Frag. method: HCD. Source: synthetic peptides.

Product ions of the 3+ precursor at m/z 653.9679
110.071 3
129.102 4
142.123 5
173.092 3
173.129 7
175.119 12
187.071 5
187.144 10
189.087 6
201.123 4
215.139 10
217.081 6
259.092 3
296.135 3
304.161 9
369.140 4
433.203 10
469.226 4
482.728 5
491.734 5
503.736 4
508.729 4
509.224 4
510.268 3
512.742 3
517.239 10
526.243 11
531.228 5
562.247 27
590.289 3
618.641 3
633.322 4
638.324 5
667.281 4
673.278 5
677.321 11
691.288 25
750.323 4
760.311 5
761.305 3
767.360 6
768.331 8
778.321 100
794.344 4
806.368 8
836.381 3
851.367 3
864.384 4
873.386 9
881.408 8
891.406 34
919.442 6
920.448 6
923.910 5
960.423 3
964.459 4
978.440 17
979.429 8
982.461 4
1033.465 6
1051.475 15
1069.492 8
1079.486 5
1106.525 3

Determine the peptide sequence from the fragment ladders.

A precursor at m/z 653.9679 with charge 3+ means a neutral mass of 1958.882 Da.

The y-ion series, read from the C-terminus, with a start of 19.018 (water plus a proton):
y1 175.119: +156.101 = R
y2 304.161: +129.042 = E
y3 433.203: +129.042 = E
y4 562.247: +129.044 = E
y5 691.288: +129.041 = E
y6 778.321: +87.033 = S
y7 891.406: +113.085 = L/I
y8 978.440: +87.034 = S
y9 1079.486: +101.046 = T
From: last y ion; to: whole peptide (MH+); difference: 880.40 = residues not identified by this step

From the N-terminus, the b series, with one proton (1.007) as its origin:
b2 215.139: +214.132 = a gap consistent with L/I + T
b ion 510.268: +295.129 = residues not identified by this step
b ion 638.324: +128.056 = Q
b ion 767.360: +129.036 = E
b ion 881.408: +114.048 = N
b ion 982.461: +101.053 = T
b ion 1069.492: +87.031 = S

The steps fix [214.132 Da][295.129 Da]QENTSLSEEEER, where a mass stands for residues that they leave open. I and L are not distinguished.

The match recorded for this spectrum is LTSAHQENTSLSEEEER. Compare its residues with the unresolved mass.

- LT: calculated 214.132, observed 214.132
- SAH: calculated 295.128, observed 295.129
Its calculated mass is 1958.882 Da, and the precursor gives 1958.882.

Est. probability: 0.99
Fragment annotation: y1 at 175.119 | y2 at 304.161 | y3 at 433.203 | y4 at 562.247 | y5 at 691.288 | y6 at 778.321 | y7 at 891.406 | y8 at 978.440 | y9 at 1079.486 | y13^2+ at 794.344 | y15^2+ at 873.386 | y16^2+ at 923.910 | b2 at 215.139 | b5 at 510.268 | b6 at 638.324 | b7 at 767.360 | b8 at 881.408 | b9 at 982.461 | b9^2+ at 491.734 | b10 at 1069.492 | y5-H2O at 673.278 | y6-H2O at 760.311 | y6-NH3 at 761.305 | y8-H2O at 960.423 | b8-NH3 at 864.384 | b9-H2O at 964.459 | b9-H2O^2+ at 482.728 | b10-H2O at 1051.475 | b10-H2O^2+ at 526.243 | a2 at 187.144 | int(SL-CO) at 173.129 | int(TS) at 189.087 | int(SL) at 201.123 | int(SE) at 217.081 | int(EE) at 259.092 | int(SAH) at 296.135 | H immonium at 110.071